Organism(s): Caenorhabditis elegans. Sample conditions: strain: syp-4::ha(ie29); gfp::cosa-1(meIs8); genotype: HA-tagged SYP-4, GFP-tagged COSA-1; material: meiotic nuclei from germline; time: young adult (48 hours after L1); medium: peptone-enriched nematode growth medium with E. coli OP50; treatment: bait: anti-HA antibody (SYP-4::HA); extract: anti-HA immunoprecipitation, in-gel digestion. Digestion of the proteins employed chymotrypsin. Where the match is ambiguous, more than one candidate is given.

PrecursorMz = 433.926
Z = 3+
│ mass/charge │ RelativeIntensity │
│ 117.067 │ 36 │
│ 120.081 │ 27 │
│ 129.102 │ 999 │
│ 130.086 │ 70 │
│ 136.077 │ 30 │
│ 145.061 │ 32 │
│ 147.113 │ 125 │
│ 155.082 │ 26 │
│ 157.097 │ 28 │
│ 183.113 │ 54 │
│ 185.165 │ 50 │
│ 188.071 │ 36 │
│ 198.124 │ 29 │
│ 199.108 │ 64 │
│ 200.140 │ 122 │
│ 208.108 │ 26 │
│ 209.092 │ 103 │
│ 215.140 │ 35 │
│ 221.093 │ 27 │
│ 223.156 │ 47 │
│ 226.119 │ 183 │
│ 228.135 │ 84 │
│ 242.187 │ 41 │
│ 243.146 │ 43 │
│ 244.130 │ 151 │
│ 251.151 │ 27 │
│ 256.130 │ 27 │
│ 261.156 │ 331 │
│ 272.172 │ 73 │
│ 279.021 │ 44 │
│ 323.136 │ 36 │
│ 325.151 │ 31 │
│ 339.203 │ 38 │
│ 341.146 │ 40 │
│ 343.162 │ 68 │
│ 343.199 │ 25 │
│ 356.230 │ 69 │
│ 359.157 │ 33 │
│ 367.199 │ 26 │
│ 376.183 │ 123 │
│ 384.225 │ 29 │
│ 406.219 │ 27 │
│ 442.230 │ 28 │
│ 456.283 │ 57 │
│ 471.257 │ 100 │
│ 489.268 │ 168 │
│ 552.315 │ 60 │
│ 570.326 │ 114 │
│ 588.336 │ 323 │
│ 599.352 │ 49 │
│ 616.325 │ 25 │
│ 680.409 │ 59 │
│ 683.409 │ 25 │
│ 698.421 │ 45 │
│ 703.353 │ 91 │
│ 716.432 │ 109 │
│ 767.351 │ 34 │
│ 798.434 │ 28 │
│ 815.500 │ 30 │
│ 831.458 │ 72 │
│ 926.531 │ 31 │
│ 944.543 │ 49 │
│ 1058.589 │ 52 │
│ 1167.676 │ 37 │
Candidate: IKNLDKVIDNK [99%]
Modified residues: none
Calculated mass: 1298.7558 Da
Bonds covered: 9 of 10
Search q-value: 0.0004
Observed mass: 1298.756 Da
Fragment matches: 147.113 is y1 | 261.156 is y2 | 376.183 is y3 | 489.268 is y4 | 588.336 is y5 | 716.432 is y6 | 831.458 is y7 | 944.543 is y8 | 1058.589 is y9 | 242.187 is b2 | 356.230 is b3 | 129.102 is y1-18 | 130.086 is y1-17 | 243.146 is y2-18 | 244.130 is y2-17 | 359.157 is y3-17 | 471.257 is y4-18 | 570.326 is y5-18 | 698.421 is y6-18 | 926.531 is y8-18 | 339.203 is b3-17 | 200.140 is int NL-28 | 228.135 is int NL | 343.162 is int NLD | 343.199 is int DKV | 442.230 is int VIDN | 456.283 is int LDKV